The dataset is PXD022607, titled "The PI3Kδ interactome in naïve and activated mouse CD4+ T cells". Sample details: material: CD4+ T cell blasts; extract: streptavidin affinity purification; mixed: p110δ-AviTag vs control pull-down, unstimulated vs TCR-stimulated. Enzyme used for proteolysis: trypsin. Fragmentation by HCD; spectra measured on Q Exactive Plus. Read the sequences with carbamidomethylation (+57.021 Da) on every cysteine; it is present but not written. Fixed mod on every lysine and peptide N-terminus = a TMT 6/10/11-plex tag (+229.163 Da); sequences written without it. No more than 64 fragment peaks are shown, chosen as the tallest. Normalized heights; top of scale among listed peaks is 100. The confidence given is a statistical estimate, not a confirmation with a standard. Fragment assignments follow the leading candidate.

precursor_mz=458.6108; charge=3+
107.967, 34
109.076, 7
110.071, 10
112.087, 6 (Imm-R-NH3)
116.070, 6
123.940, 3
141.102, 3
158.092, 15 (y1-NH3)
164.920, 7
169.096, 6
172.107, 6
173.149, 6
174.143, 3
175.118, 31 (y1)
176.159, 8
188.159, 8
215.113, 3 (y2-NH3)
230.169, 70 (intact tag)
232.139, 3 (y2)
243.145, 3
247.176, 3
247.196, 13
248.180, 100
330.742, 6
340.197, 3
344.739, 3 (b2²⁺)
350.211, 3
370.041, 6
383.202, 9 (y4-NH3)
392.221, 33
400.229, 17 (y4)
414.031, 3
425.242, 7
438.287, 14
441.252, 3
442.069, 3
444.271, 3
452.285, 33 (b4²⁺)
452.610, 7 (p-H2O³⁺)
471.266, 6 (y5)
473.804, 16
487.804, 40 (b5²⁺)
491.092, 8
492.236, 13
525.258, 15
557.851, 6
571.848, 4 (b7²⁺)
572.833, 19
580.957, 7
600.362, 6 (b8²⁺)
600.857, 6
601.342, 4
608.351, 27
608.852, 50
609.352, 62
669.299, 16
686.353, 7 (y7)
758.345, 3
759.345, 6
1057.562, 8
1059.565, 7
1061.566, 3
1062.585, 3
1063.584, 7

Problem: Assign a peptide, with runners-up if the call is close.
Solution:
  TKSQAPAGR (98%)